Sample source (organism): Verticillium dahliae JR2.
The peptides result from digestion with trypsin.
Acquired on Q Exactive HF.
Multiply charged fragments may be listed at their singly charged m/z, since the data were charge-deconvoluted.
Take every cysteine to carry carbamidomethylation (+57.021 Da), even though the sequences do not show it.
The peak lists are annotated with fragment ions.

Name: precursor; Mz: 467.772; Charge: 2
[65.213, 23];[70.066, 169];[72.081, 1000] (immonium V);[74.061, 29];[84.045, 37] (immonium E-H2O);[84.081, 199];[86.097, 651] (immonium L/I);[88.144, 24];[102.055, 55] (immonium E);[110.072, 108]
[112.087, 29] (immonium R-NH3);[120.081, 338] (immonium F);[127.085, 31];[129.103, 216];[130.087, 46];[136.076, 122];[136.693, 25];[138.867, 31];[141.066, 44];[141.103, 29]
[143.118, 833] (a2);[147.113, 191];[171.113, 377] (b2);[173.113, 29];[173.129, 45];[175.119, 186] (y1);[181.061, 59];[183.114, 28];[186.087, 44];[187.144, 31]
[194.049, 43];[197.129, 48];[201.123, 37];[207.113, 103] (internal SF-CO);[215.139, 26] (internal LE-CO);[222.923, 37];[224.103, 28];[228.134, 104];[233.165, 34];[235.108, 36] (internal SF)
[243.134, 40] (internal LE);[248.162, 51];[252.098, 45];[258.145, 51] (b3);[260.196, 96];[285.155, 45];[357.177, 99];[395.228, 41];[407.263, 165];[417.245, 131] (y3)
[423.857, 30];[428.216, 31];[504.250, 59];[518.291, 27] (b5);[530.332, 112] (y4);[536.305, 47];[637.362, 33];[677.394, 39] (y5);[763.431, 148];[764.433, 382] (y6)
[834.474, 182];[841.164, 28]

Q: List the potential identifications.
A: AVSFILER
Assignment confidence: very likely
Alternative assignments: n/a

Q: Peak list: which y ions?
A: y1, y3, y4, y5 and y6.

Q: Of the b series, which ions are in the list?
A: b2, b3 and b5.

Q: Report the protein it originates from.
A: MTHFR SAM-binding regulatory domain-containing protein (BJF96_g5982, A0A366NYS4), residues 305 to 312.